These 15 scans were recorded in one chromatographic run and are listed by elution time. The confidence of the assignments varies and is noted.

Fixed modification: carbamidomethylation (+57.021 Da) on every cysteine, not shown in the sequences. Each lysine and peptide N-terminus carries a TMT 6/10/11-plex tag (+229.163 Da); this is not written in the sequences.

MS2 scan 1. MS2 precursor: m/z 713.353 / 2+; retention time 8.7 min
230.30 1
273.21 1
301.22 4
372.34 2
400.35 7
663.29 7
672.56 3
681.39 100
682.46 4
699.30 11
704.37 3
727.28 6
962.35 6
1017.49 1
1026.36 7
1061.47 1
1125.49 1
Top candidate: AVPSDGNFSM[Oxidation]R
Match probability: 90%
Also possible: n/a
Peak labels: y6 727.28; y9 1026.36; y10 1125.49; b1 301.22; b2 400.35; b5 699.30; b8 1017.49; b5-H2O 681.39; a1 273.21; a2 372.34; p-H2O^2 704.37; b5-H2O M+1 682.46

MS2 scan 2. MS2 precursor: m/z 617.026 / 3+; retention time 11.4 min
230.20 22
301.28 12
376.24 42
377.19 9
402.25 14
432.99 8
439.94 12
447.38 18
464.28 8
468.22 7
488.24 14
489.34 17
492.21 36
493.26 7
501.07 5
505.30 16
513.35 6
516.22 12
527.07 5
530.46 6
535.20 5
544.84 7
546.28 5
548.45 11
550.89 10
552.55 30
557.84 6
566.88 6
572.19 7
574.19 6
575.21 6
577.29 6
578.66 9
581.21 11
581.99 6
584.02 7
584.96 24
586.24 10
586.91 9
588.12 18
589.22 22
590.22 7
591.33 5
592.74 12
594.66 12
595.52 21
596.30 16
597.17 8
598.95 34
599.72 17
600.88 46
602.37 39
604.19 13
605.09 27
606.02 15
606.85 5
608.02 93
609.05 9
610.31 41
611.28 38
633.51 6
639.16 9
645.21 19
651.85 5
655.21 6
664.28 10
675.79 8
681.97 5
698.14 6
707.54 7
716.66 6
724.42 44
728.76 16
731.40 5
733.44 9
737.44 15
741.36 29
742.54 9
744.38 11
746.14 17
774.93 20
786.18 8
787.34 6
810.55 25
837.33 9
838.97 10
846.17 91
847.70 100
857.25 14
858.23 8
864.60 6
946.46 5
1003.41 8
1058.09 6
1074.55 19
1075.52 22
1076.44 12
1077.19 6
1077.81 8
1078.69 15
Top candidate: ATPSCPAAMKK
Match probability: 95%
Also possible: n/a
Peak labels: y1 376.24; y2 733.44; y3 864.60; y3^2 432.99; y6^2 552.55; y8^2 675.79; y9^2 724.42; y10^2 774.93; b1 301.28; b2 402.25; b4 586.24; b10^2 737.44; y1 M+1 377.19

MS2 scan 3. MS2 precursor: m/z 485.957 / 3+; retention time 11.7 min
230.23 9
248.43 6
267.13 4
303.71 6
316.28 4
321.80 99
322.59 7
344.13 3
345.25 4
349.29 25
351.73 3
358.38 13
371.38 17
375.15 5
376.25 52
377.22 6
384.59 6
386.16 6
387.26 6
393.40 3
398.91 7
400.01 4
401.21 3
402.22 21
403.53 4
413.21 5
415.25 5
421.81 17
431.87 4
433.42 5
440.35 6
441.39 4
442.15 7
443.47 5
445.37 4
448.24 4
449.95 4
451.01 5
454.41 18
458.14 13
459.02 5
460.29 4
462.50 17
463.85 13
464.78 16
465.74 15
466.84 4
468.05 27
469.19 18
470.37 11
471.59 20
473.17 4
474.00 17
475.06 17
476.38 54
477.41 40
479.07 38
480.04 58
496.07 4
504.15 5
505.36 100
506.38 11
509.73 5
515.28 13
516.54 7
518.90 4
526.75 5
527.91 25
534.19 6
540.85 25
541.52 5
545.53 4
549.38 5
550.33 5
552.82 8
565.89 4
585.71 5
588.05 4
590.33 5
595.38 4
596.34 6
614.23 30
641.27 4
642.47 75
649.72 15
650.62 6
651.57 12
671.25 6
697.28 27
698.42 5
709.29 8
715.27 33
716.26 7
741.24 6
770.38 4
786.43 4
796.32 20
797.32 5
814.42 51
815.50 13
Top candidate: GDIVTVHEK
Match probability: 99%
Also possible: n/a
Peak labels: y1 376.25; y2 505.36; y3 642.47; y3^2 321.80; y4^2 371.38; y5^2 421.81; y6^2 471.59; y7^2 527.91; b2 402.22; b3 515.28; b4 614.23; b5 715.27; b6 814.42; b7^2 476.38; b8^2 540.85; b5-H2O^2 349.29; p-H2O^3 480.04; y1 M+1 377.22; y2 M+1 506.38; b5 M+1 716.26; b6 M+1 815.50

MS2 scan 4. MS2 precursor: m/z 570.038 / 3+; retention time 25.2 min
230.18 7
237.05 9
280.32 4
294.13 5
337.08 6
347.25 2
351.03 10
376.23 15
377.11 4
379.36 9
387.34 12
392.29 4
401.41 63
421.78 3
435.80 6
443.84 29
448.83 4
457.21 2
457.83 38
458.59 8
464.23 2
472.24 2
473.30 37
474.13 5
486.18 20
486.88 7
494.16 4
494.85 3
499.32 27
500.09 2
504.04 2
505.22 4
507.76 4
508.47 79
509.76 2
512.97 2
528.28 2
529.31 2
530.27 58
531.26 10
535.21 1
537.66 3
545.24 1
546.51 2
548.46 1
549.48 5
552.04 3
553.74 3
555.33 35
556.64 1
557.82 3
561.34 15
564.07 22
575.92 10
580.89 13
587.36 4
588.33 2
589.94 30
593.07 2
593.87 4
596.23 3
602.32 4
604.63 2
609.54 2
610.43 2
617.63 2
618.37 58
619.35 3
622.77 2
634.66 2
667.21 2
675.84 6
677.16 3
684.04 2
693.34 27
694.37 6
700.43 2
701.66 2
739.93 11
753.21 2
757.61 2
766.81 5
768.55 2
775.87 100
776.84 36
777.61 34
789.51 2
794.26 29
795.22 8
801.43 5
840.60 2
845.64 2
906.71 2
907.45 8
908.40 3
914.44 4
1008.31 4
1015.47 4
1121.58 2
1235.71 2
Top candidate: unidentified

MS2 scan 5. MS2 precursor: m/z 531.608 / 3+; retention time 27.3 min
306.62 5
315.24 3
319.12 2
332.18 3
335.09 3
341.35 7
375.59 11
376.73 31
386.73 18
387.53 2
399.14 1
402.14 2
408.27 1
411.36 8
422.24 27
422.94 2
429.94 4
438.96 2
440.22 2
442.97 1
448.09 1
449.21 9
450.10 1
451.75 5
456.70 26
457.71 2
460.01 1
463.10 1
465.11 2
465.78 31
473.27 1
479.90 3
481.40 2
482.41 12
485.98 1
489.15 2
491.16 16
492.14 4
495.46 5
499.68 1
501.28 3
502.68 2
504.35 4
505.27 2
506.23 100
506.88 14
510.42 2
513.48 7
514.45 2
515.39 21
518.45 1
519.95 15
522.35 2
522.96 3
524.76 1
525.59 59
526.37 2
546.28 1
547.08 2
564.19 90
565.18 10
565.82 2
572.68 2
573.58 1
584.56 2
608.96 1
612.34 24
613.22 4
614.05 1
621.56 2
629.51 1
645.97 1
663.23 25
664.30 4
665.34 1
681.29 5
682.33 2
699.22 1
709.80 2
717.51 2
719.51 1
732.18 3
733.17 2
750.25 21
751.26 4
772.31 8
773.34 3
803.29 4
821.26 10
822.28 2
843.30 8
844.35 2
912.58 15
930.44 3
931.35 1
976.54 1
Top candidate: LLGVCASVDNCR
Match probability: 99%
Also possible: n/a
Peak labels: y2 335.09; y3 449.21; y4 564.19; y5 663.23; y6 750.25; y6^2 375.59; y7 821.26; y7^2 411.36; y8^2 491.16; b4 612.34; b5 772.31; b5^2 386.73; b6^2 422.24; b7 930.44; b7^2 465.78; b8^2 515.39; y7-H2O 803.29; b7-H2O^2 456.70; b8-H2O^2 506.23; a1 315.24; p-H2O^3 525.59; y3 M+1 450.10; y4 M+1 565.18; b4 M+1 613.22; y5 M+1 664.30; y6 M+1 751.26; b5 M+1 773.34; y7 M+1 822.28; b7 M+1 931.35

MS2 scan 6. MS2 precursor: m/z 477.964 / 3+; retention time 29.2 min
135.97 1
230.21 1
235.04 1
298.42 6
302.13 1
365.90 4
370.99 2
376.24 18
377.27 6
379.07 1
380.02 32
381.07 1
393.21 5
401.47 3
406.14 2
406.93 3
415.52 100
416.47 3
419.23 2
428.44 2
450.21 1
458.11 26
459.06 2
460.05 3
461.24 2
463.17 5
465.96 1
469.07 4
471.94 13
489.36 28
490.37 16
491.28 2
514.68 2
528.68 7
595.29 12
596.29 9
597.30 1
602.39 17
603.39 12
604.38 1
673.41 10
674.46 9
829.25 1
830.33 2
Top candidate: M[Oxidation]ILLILLDSR
Match probability: 20%
Also possible: M[Oxidation]IILILLDSR (20%)
Leucine and isoleucine cannot be told apart here.
Peak labels, taking the likeliest candidate: b5^2 or y7^2 415.52; y8^2 or b6^2 471.94; y4 or b2 490.37; y5 or b3 603.39

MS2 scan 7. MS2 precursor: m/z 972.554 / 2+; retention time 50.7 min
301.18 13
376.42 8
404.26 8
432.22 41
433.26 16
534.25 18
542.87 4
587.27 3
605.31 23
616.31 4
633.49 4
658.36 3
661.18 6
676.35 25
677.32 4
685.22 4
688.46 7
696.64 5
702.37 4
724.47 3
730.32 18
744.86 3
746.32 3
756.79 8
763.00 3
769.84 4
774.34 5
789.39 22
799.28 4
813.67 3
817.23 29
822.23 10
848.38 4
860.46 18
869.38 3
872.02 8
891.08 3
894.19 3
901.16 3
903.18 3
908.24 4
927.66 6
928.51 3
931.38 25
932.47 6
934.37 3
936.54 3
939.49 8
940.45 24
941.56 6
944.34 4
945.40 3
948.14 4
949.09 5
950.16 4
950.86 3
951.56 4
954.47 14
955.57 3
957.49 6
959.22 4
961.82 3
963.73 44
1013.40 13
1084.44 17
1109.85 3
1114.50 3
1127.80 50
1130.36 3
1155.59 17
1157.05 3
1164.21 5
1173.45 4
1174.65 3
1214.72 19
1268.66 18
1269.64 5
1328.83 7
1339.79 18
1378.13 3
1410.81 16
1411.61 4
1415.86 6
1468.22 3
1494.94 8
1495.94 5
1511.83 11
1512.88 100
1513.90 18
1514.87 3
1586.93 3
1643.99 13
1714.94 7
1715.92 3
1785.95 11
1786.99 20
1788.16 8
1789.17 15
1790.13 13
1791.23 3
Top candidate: AMPSNSPVAALAATGK
Match probability: 99%
Also possible: n/a
Peak labels: y1 376.42; y3 534.25; y4 605.31; y5 676.35; y7 860.46; y8 931.38; y10 1127.80; y11 1214.72; y12 1328.83; y13 1415.86; y14 1512.88; y15 1643.99; b1 301.18; b2 432.22; b4 616.31; b5 730.32; b6 817.23; b8 1013.40; b9 1084.44; b10 1155.59; b11 1268.66; b12 1339.79; b13 1410.81; b14 1511.83; y4-H2O 587.27; y5-H2O 658.36; b6-H2O 799.28; a2 404.26; a5 702.37; y6 or a6 789.39; p-H2O^2 963.73; y5 M+1 677.32; y8 M+1 932.47; b11 M+1 1269.64; y14 M+1 1513.90

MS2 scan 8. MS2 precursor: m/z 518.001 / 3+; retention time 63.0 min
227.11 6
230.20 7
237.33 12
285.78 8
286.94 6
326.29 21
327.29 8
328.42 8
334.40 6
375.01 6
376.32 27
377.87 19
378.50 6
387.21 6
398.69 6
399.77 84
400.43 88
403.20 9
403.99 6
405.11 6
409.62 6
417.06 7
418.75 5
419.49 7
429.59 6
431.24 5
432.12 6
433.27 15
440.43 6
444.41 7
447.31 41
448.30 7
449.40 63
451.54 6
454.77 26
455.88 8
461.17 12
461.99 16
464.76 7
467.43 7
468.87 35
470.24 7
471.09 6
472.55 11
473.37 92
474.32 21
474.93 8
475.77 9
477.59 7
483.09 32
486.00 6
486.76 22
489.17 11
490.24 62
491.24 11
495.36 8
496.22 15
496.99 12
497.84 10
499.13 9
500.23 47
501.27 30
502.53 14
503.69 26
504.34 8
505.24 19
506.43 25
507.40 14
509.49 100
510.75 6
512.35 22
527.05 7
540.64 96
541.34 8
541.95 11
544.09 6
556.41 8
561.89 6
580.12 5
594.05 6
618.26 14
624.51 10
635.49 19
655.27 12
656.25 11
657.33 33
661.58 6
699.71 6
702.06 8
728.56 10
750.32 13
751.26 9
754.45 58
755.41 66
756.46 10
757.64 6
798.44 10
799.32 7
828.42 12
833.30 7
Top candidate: AAIGLVPEVPK
Match probability: 95%
Also possible: n/a
Peak labels: y1 376.32; y2 473.37; y2^2 237.33; y5 798.44; y5^2 399.77; y6^2 449.40; b6 754.45; b6^2 377.87; b9^2 540.64; p-H2O^3 512.35; y2 M+1 474.32

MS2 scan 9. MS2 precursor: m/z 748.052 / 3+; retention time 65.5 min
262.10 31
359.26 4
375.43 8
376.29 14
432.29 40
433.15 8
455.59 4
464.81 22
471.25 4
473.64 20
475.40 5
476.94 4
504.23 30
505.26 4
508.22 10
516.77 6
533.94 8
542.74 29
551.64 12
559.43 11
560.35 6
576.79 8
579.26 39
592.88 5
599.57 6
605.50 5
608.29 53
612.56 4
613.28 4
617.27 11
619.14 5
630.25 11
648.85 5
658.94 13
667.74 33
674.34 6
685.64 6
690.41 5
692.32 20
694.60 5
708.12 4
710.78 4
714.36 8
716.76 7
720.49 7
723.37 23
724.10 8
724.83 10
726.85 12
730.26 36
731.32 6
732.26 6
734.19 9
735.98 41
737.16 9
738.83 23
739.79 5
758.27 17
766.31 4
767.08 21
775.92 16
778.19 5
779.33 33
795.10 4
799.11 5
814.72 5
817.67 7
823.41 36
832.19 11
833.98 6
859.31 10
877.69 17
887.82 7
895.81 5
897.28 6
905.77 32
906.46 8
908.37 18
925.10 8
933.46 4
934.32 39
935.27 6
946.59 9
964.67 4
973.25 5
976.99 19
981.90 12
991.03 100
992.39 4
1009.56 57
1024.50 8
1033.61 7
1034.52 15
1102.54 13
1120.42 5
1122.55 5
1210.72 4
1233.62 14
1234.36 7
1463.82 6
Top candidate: ESLAQTSSSITESLM[Oxidation]GISR
Match probability: 99%
Also possible: n/a
Peak labels: y2 262.10; y4 432.29; y5 579.26; y6 692.32; y7 779.33; y8 908.37; y9 1009.56; y10 1122.55; y11^2 605.50; y12^2 648.85; b1 359.26; b4 630.25; b5 758.27; b6 859.31; b7 946.59; b8 1033.61; b9 1120.42; b10 1233.62; b10^2 617.27; b11^2 667.74; b12 1463.82; b13^2 775.92; b14^2 832.19; b15^2 905.77; b16^2 934.32; b17^2 991.03; b18^2 1034.52; y6-H2O 674.34; y9-NH3 992.39; b9-H2O 1102.54; b9-H2O^2 551.64; b10-H2O^2 608.29; b11-H2O^2 658.94; b12-H2O^2 723.37; b13-H2O^2 767.08; b14-H2O^2 823.41; b17-H2O^2 981.90; y4 M+1 433.15

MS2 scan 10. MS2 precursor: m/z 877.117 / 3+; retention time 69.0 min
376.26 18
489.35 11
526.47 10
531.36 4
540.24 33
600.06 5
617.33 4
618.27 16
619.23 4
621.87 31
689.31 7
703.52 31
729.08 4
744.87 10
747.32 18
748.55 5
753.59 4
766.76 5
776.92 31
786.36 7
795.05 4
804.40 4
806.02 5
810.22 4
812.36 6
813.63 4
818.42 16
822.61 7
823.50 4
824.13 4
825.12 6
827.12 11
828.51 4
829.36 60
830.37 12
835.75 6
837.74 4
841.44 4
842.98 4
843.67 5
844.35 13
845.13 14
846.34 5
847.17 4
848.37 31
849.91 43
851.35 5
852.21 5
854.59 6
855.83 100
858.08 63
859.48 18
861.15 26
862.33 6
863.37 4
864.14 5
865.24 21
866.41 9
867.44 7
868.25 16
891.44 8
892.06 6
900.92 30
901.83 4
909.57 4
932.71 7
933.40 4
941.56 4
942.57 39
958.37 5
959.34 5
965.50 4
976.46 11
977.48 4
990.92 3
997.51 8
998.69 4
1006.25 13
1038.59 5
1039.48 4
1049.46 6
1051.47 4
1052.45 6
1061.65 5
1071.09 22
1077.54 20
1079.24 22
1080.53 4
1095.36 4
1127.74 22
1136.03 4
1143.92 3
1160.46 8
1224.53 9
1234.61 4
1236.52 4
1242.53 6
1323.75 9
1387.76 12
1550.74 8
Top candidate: INAWDLHYYM[Oxidation]TQTEELK
Match probability: 99%
Also possible: n/a
Peak labels: y1 376.26; y2 489.35; y3 618.27; y4 747.32; y5 848.37; y6 976.46; y7 1077.54; y8 1224.53; y10 1550.74; y11^2 844.35; y12^2 900.92; y16^2 1143.92; b5 829.36; b7^2 540.24; b8 1242.53; b8^2 621.87; b9^2 703.52; b10^2 776.92; b11^2 827.12; b12^2 891.44; b14^2 1006.25; b15^2 1071.09; b16^2 1127.74; b5-NH3 812.36; b11-H2O^2 818.42; b14-H2O^2 997.51; y3 M+1 619.23; y6 M+1 977.48

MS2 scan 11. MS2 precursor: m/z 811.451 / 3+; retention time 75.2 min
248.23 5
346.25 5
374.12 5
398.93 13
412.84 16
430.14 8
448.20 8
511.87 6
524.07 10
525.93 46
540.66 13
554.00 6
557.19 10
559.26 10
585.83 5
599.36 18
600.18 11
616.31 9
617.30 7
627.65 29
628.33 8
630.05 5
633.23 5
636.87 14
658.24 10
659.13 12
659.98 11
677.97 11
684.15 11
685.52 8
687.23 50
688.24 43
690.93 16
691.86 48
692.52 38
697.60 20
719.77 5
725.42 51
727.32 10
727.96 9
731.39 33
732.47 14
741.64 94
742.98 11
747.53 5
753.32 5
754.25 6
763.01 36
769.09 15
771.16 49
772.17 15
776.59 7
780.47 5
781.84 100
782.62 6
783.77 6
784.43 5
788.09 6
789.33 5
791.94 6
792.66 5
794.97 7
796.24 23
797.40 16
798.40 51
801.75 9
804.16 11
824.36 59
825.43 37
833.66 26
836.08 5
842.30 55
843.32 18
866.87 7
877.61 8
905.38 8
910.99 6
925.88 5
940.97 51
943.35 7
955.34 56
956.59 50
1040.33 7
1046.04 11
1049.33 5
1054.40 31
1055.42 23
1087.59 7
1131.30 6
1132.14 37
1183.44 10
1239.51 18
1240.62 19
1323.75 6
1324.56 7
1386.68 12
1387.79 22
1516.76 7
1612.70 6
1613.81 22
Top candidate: unidentified

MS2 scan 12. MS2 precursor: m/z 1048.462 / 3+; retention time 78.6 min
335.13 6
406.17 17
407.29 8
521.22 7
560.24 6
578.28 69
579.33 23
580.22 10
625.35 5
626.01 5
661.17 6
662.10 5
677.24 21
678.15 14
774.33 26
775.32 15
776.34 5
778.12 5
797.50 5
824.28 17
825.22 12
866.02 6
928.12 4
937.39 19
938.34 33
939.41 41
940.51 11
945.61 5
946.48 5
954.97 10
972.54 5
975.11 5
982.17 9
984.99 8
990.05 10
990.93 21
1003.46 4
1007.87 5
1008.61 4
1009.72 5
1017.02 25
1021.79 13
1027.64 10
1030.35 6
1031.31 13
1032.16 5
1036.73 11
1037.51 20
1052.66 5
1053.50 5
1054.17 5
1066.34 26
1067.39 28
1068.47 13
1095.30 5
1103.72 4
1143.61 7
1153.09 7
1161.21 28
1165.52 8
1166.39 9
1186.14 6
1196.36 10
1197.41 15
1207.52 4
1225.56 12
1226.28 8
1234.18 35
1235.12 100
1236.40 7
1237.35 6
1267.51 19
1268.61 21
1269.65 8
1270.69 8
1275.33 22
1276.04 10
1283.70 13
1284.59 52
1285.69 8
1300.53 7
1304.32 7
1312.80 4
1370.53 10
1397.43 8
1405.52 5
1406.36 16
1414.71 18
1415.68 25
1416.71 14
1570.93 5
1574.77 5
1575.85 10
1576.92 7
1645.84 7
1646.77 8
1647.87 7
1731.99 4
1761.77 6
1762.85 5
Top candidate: ETSNIYDGSAFCADM[Oxidation]AVQNFVGDACR
Match probability: 99%
Also possible: n/a
Peak labels: y2 335.13; y3 406.17; y4 521.22; y5 578.28; y6 677.24; y7 824.28; y8 938.34; y9 1066.34; y10 1165.52; y11 1236.40; b4 661.17; b5 774.33; b6 937.39; b9 1196.36; b10 1267.51; b11 1414.71; b12 1574.77; b16^2 990.05; b20^2 1234.18; b21^2 1283.70; y5-H2O 560.24; y19-H2O^2 1037.51; b17-H2O^2 1030.35; y5 M+1 579.33; b5 M+1 775.32; y7 M+1 825.22; y11 M+1 1237.35

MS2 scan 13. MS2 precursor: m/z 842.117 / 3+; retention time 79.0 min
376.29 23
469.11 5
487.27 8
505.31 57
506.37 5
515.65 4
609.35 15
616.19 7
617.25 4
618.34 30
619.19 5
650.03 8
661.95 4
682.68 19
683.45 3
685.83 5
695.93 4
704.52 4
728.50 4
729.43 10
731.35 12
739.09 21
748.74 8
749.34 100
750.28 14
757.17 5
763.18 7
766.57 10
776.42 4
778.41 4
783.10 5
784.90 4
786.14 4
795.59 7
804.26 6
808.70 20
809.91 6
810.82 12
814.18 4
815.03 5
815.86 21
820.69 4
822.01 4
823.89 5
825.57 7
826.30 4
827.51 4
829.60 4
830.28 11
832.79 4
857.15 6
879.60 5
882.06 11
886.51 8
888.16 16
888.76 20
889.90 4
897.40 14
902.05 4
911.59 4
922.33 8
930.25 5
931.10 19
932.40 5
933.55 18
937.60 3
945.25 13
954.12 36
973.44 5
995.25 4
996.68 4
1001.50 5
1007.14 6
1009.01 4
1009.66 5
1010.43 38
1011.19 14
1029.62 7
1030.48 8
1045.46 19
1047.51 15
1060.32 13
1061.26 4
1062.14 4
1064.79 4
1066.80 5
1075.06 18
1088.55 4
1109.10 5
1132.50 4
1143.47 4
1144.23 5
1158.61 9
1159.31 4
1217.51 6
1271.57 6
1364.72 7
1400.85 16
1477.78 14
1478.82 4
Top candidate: EQYVPNQEFINSDLLEK
Match probability: 99%
Also possible: n/a
Peak labels: y1 376.29; y2 505.31; y3 618.34; y6 933.55; y7 1047.51; y11^2 783.10; b4 749.34; b7 1088.55; b8 1217.51; b8^2 609.35; b9 1364.72; b9^2 682.68; b10 1477.78; b13^2 897.40; b14^2 954.12; b15^2 1010.43; y7-H2O 1029.62; y7-NH3 1030.48; b14-H2O^2 945.25; b4-H2O or y4 731.35; y13^2 or b13-H2O^2 888.76; y2 M+1 506.37; y3 M+1 619.19; b4 M+1 750.28; b10 M+1 1478.82

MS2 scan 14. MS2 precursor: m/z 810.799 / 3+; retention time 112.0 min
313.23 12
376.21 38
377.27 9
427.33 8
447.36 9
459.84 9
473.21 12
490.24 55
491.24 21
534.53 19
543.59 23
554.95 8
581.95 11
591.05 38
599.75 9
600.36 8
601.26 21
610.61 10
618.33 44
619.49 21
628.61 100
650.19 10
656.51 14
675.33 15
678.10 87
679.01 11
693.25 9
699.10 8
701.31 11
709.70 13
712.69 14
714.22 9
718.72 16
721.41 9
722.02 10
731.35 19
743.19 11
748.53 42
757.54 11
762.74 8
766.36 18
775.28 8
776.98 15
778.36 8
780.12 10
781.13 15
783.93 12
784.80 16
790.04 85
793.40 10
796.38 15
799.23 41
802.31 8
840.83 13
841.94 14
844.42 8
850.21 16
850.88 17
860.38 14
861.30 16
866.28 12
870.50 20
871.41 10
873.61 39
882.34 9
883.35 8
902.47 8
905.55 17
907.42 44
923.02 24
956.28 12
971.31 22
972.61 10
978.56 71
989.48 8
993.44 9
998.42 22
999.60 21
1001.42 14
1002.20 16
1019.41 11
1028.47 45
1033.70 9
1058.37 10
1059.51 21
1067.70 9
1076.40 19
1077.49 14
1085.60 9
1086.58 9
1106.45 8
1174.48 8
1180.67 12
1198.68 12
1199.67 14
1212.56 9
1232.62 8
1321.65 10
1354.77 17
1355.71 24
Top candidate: AIELTLQSLGVSEELQNK
Match probability: 99%
Also possible: n/a
Peak labels: y1 376.21; y2 490.24; y3 618.33; y4 731.35; y5 860.38; y6 989.48; y7 1076.40; y9 1232.62; y12^2 781.13; b6 870.50; b8 1085.60; b9 1198.68; b9^2 599.75; b10^2 628.61; b11 1354.77; b11^2 678.10; b12^2 721.41; b15^2 907.42; b17^2 1028.47; y2-NH3 473.21; y3-NH3 601.26; y7-NH3 1059.51; b9-H2O 1180.67; b9-H2O^2 591.05; y1 M+1 377.27; y2 M+1 491.24; y3 M+1 619.49; b6 M+1 871.41; y7 M+1 1077.49

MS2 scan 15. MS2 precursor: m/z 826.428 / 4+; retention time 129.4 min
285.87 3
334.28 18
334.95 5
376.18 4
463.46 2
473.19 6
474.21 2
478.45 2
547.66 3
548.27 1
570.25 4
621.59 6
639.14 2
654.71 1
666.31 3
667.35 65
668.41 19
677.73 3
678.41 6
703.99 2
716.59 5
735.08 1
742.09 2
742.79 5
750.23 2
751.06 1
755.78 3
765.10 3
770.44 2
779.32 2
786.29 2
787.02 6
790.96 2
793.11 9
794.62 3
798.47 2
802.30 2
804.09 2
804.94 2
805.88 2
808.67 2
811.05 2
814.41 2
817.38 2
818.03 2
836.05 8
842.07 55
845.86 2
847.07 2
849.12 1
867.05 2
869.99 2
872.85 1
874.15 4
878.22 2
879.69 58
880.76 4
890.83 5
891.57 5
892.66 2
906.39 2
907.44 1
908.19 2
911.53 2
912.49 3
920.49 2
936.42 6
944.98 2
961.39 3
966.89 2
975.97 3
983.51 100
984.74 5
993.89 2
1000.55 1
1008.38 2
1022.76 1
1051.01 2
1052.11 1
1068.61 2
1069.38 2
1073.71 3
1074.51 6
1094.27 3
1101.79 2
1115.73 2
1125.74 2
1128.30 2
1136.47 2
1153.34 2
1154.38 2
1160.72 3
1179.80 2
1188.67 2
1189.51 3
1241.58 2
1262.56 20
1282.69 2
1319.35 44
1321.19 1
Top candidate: TFPVQEYFLEDCIQM[Oxidation]TQFIPPPK
Match probability: 90%
Also possible: n/a
Peak labels: y1 376.18; y2 473.19; y3 570.25; y4 667.35; y4^2 334.28; b8 1241.58; b12^2 879.69; b13^2 936.42; b17^2 1188.67; b18^2 1262.56; y2 M+1 474.21; y4 M+1 668.41

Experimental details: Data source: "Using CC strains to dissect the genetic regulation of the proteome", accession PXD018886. Sampled organism(s): Mus musculus. Digestion: trypsin. Instrument: Orbitrap Fusion Lumos; fragmentation: CID. The fragment scans are low resolution (about ±0.5 m/z).